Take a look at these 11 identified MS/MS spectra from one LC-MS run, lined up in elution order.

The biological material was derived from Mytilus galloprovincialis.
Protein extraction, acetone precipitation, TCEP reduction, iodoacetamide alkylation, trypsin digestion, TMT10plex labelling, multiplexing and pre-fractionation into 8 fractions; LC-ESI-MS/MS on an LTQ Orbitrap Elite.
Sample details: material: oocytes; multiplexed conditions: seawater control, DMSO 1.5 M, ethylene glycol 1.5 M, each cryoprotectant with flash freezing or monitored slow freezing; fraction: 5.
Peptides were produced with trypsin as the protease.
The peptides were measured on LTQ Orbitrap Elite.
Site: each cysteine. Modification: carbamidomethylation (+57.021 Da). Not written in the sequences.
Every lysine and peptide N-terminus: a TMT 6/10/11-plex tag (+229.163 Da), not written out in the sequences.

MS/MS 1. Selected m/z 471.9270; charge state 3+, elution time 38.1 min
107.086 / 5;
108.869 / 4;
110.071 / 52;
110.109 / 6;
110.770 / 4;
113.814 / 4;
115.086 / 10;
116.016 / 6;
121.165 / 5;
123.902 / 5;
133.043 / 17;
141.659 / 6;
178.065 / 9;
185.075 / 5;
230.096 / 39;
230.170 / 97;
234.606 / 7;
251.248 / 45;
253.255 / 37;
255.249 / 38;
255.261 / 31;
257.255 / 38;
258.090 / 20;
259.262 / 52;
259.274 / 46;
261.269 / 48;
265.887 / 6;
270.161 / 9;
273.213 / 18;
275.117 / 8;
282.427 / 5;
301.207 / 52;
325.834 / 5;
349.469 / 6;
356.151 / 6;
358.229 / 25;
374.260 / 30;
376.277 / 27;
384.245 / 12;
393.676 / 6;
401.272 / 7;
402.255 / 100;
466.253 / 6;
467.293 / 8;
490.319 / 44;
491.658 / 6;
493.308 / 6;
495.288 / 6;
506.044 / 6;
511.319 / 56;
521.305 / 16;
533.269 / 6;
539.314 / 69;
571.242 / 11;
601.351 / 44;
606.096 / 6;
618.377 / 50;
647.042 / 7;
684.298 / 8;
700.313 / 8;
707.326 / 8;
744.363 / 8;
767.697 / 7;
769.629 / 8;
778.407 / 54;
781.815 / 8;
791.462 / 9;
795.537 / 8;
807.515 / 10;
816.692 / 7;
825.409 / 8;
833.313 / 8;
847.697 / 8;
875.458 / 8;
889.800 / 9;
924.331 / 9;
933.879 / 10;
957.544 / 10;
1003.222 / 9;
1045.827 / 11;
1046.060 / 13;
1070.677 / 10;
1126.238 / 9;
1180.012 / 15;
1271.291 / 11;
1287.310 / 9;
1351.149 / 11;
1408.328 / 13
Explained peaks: 376.277 = y1, 490.319 = y2, 618.377 = y3, 778.407 = y4, 875.458 = y5, 301.207 = b1, 402.255 = b2, 539.314 = b3, 270.161 = b3²⁺, 601.351 = y3-NH3, 384.245 = b2-H2O, 521.305 = b3-H2O, 273.213 = a1, 374.260 = a2, 511.319 = a3, 466.253 = precursor-NH3³⁺, 110.071 = H immonium, 133.043 = C(cam) immonium, 230.170 = cleaved tag
Suggested sequence: ATHPCQNK
Reliability: very strong
Monoisotopic mass: 1412.7600 Da | Error: -0.6 ppm | Backbone bonds with an ion: 7 of 7 | Species: Mytilus galloprovincialis | Neutral mass: 1412.759 Da | Stretches of unproven order: none

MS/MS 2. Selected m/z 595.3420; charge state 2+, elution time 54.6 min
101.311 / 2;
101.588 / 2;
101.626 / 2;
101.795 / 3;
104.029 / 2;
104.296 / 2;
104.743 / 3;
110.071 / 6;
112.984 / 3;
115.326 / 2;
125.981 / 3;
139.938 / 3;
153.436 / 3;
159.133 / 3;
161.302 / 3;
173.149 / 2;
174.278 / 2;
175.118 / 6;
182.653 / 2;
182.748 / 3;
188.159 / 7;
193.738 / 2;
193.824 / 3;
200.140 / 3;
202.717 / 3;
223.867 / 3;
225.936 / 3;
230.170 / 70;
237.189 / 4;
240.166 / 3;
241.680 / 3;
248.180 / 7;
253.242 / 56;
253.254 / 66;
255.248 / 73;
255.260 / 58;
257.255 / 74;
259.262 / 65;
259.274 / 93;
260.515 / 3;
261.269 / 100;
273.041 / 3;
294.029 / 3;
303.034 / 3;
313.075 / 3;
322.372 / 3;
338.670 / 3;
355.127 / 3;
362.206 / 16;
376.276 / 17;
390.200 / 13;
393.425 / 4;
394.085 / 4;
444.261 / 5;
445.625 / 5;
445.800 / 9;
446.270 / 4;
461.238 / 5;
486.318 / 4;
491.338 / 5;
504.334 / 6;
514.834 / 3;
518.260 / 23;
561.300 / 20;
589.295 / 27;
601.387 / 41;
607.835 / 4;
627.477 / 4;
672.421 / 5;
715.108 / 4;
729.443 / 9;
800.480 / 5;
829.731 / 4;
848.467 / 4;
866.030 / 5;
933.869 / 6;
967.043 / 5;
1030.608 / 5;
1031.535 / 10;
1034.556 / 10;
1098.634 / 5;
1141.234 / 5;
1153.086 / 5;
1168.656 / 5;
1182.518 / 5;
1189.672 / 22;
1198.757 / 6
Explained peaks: 376.276 = y1, 504.334 = y2, 601.387 = y3, 672.421 = y4, 729.443 = y5, 800.480 = y6, 390.200 = b1, 461.238 = b2, 518.260 = b3, 589.295 = b4, 362.206 = a1, 561.300 = a4, 1189.672 = precursor, 230.170 = cleaved tag
Suggested sequence: CAGAPQK
Reliability: very strong
Monoisotopic mass: 1188.6691 Da | Error: +0.3 ppm | Backbone bonds with an ion: 6 of 6 | Neutral mass: 1188.669 Da | Stretches of unproven order: none

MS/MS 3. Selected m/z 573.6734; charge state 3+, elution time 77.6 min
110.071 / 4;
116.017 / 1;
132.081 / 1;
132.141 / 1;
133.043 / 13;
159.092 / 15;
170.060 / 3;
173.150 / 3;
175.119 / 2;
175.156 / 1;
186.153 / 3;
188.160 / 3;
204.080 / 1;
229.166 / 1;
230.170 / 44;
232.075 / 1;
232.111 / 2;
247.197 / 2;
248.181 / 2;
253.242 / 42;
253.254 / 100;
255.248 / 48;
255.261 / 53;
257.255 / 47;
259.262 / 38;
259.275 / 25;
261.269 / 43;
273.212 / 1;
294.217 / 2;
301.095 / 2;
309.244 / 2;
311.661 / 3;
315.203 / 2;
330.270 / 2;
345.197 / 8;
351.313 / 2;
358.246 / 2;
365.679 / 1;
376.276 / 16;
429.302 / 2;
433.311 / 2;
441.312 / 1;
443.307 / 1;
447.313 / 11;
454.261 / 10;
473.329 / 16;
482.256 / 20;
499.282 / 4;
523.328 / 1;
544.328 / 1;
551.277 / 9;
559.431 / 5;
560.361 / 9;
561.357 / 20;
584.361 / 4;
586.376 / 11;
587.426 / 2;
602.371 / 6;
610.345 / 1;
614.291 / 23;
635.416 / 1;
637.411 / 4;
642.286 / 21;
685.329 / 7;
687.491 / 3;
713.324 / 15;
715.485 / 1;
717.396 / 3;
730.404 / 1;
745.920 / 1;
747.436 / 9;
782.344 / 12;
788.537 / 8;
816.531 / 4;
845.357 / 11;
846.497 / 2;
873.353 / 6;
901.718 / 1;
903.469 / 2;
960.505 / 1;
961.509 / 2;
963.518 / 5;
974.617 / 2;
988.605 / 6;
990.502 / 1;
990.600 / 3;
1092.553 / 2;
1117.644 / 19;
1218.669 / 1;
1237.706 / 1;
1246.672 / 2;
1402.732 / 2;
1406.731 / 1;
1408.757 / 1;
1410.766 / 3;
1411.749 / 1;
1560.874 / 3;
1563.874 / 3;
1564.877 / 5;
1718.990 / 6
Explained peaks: 376.276 = y1, 473.329 = y2, 602.371 = y3, 717.396 = y4, 903.469 = y5, 587.426 = b1, 294.217 = b1²⁺, 715.485 = b2, 358.246 = b2²⁺, 816.531 = b3, 1117.644 = b5, 1246.672 = b6, 584.361 = y3-H2O, 559.431 = a1, 687.491 = a2, 788.537 = a3, 1718.990 = precursor, 159.092 = W immonium, 230.170 = cleaved tag
Suggested sequence: KQTWDEPK
Reliability: strong
Monoisotopic mass: 1717.9972 Da | Error: +0.7 ppm | Backbone bonds with an ion: 7 of 7 | Species: Mytilus galloprovincialis | Neutral mass: 1717.998 Da | Stretches of unproven order: none
Another precursor seems to contribute: DHCACVWNAK (3+, m/z 573.62): 447.313 = y2, 482.256 = b2, 561.357 = y3, 642.286 = b3, 713.324 = b4, 747.436 = y4, 846.497 = y5, 873.353 = b5

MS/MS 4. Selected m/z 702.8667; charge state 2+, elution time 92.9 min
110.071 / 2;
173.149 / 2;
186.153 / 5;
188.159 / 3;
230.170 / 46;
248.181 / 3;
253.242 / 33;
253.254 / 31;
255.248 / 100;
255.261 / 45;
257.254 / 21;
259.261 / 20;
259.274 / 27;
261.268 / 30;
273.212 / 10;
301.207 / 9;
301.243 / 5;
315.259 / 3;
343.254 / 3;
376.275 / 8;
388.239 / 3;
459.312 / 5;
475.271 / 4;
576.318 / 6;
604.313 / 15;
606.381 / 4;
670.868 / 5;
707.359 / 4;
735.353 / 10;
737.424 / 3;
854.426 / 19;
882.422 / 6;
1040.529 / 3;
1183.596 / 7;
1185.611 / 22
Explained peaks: 376.275 = y1, 301.207 = b1, 388.239 = b2, 475.271 = b3, 604.313 = b4, 735.353 = b5, 882.422 = b6, 459.312 = y2-CH4SO, 606.381 = y3-CH4SO, 737.424 = y4-CH4SO, 1040.529 = y7-CH4SO, 273.212 = a1, 576.318 = a4, 707.359 = a5, 854.426 = a6, 670.868 = precursor-CH4SO²⁺, 230.170 = cleaved tag
Suggested sequence: ASSEMFM(+15.99)K
Reliability: strong
Monoisotopic mass: 1403.7195 Da | Error: -0.4 ppm | Backbone bonds with an ion: 7 of 7 | Species: Mytilus galloprovincialis | Neutral mass: 1403.719 Da | Stretches of unproven order: none

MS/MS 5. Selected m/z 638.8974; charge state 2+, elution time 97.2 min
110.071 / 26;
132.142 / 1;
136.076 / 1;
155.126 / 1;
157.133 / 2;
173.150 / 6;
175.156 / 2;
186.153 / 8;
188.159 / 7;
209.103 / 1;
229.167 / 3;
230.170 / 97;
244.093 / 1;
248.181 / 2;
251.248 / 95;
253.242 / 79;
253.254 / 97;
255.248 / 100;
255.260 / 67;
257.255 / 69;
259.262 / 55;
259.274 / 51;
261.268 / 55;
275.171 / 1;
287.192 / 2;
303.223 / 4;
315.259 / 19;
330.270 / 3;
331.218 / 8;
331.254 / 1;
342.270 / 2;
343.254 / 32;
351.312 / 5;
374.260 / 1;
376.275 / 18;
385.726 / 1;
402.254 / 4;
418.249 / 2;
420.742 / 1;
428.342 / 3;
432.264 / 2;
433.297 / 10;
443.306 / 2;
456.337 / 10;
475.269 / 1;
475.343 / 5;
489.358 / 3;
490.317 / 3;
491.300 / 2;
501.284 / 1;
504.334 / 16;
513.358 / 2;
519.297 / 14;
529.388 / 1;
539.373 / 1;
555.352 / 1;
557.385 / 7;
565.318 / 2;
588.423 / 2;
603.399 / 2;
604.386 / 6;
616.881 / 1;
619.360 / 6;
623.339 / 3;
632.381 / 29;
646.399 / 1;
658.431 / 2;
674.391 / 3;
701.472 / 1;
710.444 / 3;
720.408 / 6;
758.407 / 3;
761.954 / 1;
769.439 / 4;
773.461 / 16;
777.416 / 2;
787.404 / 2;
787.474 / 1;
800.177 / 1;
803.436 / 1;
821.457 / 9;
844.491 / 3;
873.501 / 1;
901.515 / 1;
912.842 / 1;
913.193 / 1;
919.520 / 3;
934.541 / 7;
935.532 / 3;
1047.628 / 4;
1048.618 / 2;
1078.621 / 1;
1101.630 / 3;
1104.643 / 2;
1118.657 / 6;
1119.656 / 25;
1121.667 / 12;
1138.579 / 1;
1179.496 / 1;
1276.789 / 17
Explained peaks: 376.275 = y1, 433.297 = y2, 504.334 = y3, 619.360 = y4, 720.408 = y5, 821.457 = y6, 934.541 = y7, 343.254 = b1, 456.337 = b2, 557.385 = b3, 658.431 = b4, 773.461 = b5, 844.491 = b6, 901.515 = b7, 539.373 = b3-H2O, 315.259 = a1, 428.342 = a2, 529.388 = a3, 1276.789 = precursor, 230.170 = cleaved tag
Suggested sequence: LLTTDAGK
Reliability: strong
Monoisotopic mass: 1275.7804 Da | Error: -0.1 ppm | Backbone bonds with an ion: 7 of 7 | Species: Mytilus galloprovincialis | Neutral mass: 1275.780 Da | Stretches of unproven order: none

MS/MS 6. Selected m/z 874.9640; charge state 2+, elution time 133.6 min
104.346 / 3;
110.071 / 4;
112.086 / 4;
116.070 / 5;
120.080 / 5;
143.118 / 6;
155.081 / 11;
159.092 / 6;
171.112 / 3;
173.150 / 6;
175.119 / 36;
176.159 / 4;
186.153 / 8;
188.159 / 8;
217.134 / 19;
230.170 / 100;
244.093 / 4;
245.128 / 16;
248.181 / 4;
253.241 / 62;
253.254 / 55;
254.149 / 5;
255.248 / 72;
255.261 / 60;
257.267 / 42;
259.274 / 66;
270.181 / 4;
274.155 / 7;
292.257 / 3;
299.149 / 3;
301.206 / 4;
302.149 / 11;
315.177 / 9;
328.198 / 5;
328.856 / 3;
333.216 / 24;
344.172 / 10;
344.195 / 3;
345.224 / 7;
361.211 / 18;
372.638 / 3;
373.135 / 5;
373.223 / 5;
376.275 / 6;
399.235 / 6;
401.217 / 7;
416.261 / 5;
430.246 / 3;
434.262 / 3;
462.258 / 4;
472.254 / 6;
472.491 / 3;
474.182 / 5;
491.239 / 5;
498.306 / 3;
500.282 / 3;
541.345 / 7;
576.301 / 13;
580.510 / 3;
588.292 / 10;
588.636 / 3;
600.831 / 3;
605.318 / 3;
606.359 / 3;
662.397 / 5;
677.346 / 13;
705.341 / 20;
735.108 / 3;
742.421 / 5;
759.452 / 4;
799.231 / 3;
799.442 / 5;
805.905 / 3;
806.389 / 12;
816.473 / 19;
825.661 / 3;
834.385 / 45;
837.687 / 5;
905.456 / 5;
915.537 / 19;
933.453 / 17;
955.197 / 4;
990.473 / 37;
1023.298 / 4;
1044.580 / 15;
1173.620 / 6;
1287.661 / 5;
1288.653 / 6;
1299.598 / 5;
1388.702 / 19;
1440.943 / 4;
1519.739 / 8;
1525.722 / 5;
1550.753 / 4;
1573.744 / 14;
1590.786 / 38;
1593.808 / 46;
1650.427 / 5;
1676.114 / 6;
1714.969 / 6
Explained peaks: 175.119 = y1, 345.224 = y3, 416.261 = y4, 662.397 = y6, 759.452 = y7, 816.473 = y8, 915.537 = y9, 1044.580 = y10, 1173.620 = y11, 1287.661 = y12, 1388.702 = y13, 361.211 = b1, 462.258 = b2, 576.301 = b3, 705.341 = b4, 834.385 = b5, 933.453 = b6, 990.473 = b7, 328.198 = y3-NH3, 399.235 = y4-NH3, 498.306 = y5-NH3, 742.421 = y7-NH3, 799.442 = y8-NH3, 333.216 = a1, 434.262 = a2, 677.346 = a4, 806.389 = a5, 905.456 = a6, 254.149 = int. VGP, 302.149 = int. GPF, 344.195 = int. PFV, 373.135 = int. NEE, 401.217 = int. VGPF, 472.254 = int. PFVAG, 474.182 = int. TNEE, 112.086 = R-NH3 immonium, 120.080 = F immonium, 230.170 = cleaved tag, 1288.653 = y12 isotope
Suggested sequence: MTNEEVGPFVAGLR
Reliability: very strong
Monoisotopic mass: 1747.9130 Da | Error: +0.3 ppm | Backbone bonds with an ion: 11 of 13 | Neutral mass: 1747.913 Da | Stretches of unproven order: F9-V10, G12-L13

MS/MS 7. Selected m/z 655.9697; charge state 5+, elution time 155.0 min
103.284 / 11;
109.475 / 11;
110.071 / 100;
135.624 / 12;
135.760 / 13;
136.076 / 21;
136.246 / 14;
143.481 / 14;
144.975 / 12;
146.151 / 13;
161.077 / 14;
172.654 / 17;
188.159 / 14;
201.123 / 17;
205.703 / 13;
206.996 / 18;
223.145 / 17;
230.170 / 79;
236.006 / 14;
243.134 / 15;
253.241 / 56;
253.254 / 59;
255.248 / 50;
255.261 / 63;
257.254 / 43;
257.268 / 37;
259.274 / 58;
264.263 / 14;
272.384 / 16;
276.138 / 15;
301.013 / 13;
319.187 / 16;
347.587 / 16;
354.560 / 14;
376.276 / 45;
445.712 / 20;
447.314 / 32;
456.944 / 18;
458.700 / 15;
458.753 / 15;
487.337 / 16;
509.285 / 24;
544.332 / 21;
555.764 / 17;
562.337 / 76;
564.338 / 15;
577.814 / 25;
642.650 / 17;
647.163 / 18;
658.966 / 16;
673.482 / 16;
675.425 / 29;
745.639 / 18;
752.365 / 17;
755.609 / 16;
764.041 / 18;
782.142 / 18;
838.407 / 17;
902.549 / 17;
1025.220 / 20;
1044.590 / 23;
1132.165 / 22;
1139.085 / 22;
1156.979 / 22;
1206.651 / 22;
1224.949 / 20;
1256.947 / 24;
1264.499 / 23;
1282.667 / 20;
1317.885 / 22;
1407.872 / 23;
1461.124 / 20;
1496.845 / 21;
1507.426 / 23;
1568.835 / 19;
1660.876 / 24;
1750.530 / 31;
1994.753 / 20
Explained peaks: 376.276 = y1, 447.314 = y2, 562.337 = y3, 675.425 = y4, 509.285 = b5²⁺, 577.814 = b6²⁺, 544.332 = y3-H2O, 110.071 = H immonium, 230.170 = cleaved tag
Suggested sequence: EADKDHLAQLTTAADHVVNLIDAK
Reliability: strong
Monoisotopic mass: 3274.8130 Da | Error: -0.3 ppm | Backbone bonds with an ion: 6 of 23 | Species: Mytilus galloprovincialis | Neutral mass: 3274.812 Da | Stretches of unproven order: E1-D5, L7-L20

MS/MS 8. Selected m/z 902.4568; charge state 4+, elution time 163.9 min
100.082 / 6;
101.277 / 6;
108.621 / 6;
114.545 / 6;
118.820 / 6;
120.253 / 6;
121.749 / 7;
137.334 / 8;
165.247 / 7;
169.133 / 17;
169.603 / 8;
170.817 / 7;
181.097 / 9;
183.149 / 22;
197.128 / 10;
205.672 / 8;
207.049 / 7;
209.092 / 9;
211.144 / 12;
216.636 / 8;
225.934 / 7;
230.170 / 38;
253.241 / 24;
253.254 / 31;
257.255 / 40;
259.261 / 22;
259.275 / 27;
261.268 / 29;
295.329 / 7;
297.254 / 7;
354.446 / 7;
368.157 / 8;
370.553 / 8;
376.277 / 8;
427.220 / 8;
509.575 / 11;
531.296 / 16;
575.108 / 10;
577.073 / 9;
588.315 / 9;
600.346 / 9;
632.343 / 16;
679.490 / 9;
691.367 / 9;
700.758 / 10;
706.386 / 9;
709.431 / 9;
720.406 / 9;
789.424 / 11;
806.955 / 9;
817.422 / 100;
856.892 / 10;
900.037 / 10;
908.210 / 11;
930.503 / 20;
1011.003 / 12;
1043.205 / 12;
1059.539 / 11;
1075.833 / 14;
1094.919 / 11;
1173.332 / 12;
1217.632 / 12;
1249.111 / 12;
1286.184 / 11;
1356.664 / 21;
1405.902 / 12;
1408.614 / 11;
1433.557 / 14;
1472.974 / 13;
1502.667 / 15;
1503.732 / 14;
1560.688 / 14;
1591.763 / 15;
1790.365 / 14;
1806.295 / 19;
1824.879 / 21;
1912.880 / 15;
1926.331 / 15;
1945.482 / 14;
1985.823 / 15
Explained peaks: 1356.664 = y9, 1503.732 = y10, 1824.879 = y13, 1011.003 = y15²⁺, 531.296 = b3, 632.343 = b4, 817.422 = b6, 930.503 = b7, 1059.539 = b8, 789.424 = a6, 427.220 = int. PISE, 230.170 = cleaved tag
Suggested sequence: TEATGQIETPISEPVSFSFMFSSDKEQR
Reliability: strong
Monoisotopic mass: 3605.7965 Da | Error: +0.4 ppm | Backbone bonds with an ion: 9 of 27 | Neutral mass: 3605.798 Da | Stretches of unproven order: T1-A3, G5-Q6, T9-E13, P14-V15, S16-S18, M20-R28

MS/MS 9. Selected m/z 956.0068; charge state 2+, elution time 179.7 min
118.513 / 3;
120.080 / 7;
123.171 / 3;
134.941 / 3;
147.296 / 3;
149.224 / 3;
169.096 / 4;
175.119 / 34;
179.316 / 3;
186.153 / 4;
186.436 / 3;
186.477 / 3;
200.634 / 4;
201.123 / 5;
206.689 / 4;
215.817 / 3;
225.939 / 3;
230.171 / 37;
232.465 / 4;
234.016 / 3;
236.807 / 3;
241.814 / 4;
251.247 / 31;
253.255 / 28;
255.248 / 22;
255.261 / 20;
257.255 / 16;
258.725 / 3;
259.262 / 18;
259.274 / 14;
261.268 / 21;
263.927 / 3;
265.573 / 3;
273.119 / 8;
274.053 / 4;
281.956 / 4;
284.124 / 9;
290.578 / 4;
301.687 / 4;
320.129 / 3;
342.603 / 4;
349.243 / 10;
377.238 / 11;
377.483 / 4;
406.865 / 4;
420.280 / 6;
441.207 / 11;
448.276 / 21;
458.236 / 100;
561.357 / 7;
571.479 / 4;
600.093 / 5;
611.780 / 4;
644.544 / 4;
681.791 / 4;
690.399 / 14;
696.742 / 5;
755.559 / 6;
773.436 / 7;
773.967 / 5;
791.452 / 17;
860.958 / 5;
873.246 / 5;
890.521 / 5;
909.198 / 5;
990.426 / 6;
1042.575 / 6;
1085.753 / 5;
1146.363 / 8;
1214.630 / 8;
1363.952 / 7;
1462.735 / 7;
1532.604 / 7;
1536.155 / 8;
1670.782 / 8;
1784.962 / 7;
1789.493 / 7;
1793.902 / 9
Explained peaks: 175.119 = y1, 458.236 = y4, 377.238 = b1, 448.276 = b2, 561.357 = b3, 690.399 = b4, 791.452 = b5, 890.521 = b6, 273.119 = y2-NH3, 441.207 = y4-NH3, 773.436 = b5-H2O, 349.243 = a1, 420.280 = a2, 284.124 = int. DPA, 120.080 = F immonium, 230.171 = cleaved tag
Suggested sequence: FALETVLFSTDPADR
Reliability: very strong
Monoisotopic mass: 1909.9988 Da | Error: +0.1 ppm | Backbone bonds with an ion: 8 of 14 | Species: Mytilus galloprovincialis | Neutral mass: 1909.999 Da | Stretches of unproven order: L7-D11, P12-D14

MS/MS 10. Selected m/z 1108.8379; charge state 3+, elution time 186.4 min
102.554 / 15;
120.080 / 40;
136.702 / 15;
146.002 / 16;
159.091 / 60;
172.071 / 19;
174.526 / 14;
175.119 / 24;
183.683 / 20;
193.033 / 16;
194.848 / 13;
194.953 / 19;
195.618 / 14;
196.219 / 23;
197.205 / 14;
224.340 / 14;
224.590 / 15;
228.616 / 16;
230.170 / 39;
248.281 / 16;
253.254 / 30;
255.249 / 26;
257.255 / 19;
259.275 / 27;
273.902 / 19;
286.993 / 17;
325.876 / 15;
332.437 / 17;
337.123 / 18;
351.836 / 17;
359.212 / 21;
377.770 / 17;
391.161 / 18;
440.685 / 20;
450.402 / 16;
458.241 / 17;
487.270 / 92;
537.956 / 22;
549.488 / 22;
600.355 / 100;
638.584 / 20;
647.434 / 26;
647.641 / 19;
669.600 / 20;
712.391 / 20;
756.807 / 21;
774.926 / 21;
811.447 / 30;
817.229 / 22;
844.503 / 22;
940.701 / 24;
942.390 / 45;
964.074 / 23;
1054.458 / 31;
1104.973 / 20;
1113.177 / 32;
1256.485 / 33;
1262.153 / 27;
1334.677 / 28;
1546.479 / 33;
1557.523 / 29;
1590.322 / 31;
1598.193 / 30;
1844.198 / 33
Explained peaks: 175.119 = y1, 942.390 = y7, 359.212 = b1, 487.270 = b2, 600.355 = b3, 811.447 = b5, 391.161 = int. QDF, 120.080 = F immonium, 159.091 = W immonium, 230.170 = cleaved tag
Suggested sequence: EQIPNYSFWQDFGNLQADGCNYLCR
Reliability: strong
Monoisotopic mass: 3323.4967 Da | Error: -1.5 ppm | Backbone bonds with an ion: 6 of 24 | Species: Mytilus galloprovincialis | Neutral mass: 3323.492 Da | Stretches of unproven order: P4-N5, Y6-D18, G19-C24

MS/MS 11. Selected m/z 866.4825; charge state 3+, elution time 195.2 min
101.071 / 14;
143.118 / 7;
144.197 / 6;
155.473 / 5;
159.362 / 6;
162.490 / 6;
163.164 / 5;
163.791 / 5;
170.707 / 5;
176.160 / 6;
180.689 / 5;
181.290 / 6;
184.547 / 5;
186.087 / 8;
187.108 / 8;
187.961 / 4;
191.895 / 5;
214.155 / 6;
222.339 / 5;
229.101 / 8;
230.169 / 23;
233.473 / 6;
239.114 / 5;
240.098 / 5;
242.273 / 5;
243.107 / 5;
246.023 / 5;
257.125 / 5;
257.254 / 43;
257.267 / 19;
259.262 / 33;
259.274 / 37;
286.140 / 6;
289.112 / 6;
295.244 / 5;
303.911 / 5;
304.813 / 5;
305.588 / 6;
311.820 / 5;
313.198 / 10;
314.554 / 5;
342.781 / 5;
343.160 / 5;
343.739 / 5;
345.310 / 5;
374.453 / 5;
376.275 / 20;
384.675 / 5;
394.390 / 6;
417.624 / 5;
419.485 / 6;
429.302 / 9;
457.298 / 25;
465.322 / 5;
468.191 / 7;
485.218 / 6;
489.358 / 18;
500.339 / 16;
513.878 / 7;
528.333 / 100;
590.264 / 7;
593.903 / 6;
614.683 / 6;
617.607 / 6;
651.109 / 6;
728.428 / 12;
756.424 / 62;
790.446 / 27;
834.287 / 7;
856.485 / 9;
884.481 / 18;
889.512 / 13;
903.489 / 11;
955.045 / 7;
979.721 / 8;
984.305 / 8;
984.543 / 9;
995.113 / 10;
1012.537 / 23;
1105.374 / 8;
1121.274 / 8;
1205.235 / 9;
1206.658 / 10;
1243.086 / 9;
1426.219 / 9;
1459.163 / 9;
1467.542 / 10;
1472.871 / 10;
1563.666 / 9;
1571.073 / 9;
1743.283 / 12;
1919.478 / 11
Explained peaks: 376.275 = y1, 489.358 = y2, 790.446 = y5, 889.512 = y6, 457.298 = b3, 528.333 = b4, 756.424 = b6, 884.481 = b7, 1012.537 = b8, 429.302 = a3, 500.339 = a4, 728.428 = a6, 856.485 = a7, 984.543 = a8, 243.107 = int. NAG, 286.140 = int. GID, 485.218 = int. PMQQ, 101.071 = Q immonium, 230.169 = cleaved tag
Suggested sequence: VGAAPMQQLINAGIDVGEDLK
Reliability: strong
Monoisotopic mass: 2596.4300 Da | Error: -1.7 ppm | Backbone bonds with an ion: 9 of 20 | Species: Mytilus galloprovincialis | Neutral mass: 2596.426 Da | Stretches of unproven order: V1-A3, P5-M6, L9-D15, G17-D19